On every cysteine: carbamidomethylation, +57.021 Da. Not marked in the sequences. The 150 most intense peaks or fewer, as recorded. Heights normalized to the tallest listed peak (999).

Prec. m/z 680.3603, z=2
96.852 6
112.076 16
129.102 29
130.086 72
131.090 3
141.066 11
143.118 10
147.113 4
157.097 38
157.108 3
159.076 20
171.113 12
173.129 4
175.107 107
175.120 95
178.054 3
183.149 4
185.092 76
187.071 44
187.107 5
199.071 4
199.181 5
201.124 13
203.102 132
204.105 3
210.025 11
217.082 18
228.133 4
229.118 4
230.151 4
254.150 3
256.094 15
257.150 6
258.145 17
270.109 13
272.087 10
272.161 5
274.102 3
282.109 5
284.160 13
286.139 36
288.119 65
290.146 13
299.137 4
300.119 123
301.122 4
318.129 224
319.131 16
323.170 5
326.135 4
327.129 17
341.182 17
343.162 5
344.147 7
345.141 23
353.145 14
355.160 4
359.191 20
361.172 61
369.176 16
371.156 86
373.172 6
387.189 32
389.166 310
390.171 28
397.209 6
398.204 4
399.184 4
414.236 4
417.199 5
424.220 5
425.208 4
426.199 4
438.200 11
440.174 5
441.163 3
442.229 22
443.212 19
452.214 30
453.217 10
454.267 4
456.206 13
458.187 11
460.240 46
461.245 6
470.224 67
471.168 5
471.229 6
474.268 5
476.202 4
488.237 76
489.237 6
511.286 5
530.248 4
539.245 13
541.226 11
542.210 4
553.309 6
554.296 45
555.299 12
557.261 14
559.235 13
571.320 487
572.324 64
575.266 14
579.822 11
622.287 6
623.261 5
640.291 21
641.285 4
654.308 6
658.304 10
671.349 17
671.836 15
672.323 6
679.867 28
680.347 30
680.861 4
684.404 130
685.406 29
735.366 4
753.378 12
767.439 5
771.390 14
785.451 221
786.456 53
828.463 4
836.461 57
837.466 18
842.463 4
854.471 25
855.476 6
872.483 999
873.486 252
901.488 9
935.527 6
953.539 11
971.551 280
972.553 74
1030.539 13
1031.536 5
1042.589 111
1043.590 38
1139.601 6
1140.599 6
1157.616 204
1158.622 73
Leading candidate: TTDAVSTIPLADR
Conf.: 99%
Other possibilities: -
Molecular formula: C57H98N16O22
Theoretical neutral mass: 1358.7042 Da
Precursor error: +1.4 ppm
Share of listed intensity explained: 85%
Residues the ladder does not order: L10-A11
Assigned peaks: 143.12 (internal AV-CO) | 157.11 (y1-H2O) | 159.08 (internal DA-CO) | 171.11 (internal AV) | 175.11 (a2) | 175.12 (y1) | 185.09 (b2-H2O) | 187.07 (internal DA) | 187.11 (internal VS) | 199.07 (internal TD-H2O) | 203.10 (b2) | 204.11 (b2 M+1) | 217.08 (internal TD) | 258.15 (internal AVS) | 270.11 (internal TDA-H2O) | 286.14 (internal DAV) | 288.12 (internal TDA) | 290.15 (y2) | 300.12 (b3-H2O) | 301.12 (b3-H2O M+1) | 318.13 (b3) | 319.13 (b3 M+1) | 359.19 (internal AVST) | 361.17 (a4) | 371.16 (b4-H2O) | 373.17 (internal DAVS) | 387.19 (internal TDAV) | 389.17 (b4) | 390.17 (b4 M+1) | 397.21 (internal PLAD) | 460.24 (a5) | 461.25 (a5 M+1) | 470.22 (b5-H2O) | 471.23 (b5-H2O M+1) | 474.27 (y4) | 488.24 (b5) | 489.24 (b5 M+1) | 553.31 (y5-H2O) | 554.30 (y5-NH3) | 555.30 (y5-NH3 M+1) | 557.26 (b6-H2O) | 571.32 (y5) | 572.32 (y5 M+1) | 575.27 (b6) | 658.30 (b7-H2O) | 671.35 (precursor-H2O^2) | 684.40 (y6) | 685.41 (y6 M+1) | 767.44 (y7-H2O) | 771.39 (b8-H2O) | 785.45 (y7) | 786.46 (y7 M+1) | 854.47 (y8-H2O) | 855.48 (y8-H2O M+1) | 872.48 (y8) | 873.49 (y8 M+1) | 953.54 (y9-H2O) | 971.55 (y9) | 972.55 (y9 M+1) | 1042.59 (y10) | 1043.59 (y10 M+1) | 1139.60 (y11-H2O) | 1140.60 (y11-H2O M+1) | 1157.62 (y11) | 1158.62 (y11 M+1)

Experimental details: The sample originates from Pseudomonas aeruginosa PAO1. Conditions of this sample: strain: PAO1; material: cell lysate; medium: iron-starvation medium. Proteins were proteolysed with trypsin. Recorded on Q Exactive.